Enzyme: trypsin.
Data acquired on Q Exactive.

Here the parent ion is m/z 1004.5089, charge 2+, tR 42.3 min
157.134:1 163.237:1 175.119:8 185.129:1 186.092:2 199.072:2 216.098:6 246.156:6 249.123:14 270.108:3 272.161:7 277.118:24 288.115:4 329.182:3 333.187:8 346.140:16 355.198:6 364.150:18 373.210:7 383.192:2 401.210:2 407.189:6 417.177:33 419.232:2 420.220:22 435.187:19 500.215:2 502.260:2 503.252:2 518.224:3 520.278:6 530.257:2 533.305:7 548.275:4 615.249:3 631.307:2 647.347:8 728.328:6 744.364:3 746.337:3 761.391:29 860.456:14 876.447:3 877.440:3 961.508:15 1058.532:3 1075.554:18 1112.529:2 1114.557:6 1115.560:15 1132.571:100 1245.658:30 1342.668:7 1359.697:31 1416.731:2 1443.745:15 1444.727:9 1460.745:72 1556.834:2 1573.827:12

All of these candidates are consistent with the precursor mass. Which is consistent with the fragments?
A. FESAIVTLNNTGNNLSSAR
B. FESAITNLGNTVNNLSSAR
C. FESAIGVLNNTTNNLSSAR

Option: B; peptide: FESAITNLGNTVNNLSSAR.

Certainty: near certain, 99%
Peak labels:
157.134	AI-CO internal
175.119	y1
185.129	AI internal
216.098	TN internal
246.156	y2
249.123	a2
272.161	SAI internal
277.118	b2
329.182	ITN internal
333.187	y3
346.140	b3-H2O
364.150	b3
373.210	SAIT internal
407.189	a4
417.177	b4-H2O
420.220	y4
435.187	b4
520.278	a5
530.257	b5-H2O
533.305	y5
548.275	b5
631.307	b6-H2O
647.347	y6
744.364	y7-NH3
746.337	b7-NH3
761.391	y7
860.456	y8
876.447	b8
961.508	y9
1058.532	y10-NH3
1075.554	y10
1114.557	y11-H2O
1132.571	y11
1245.658	y12
1342.668	y13-NH3
1359.697	y13
1460.745	y14
1573.827	y15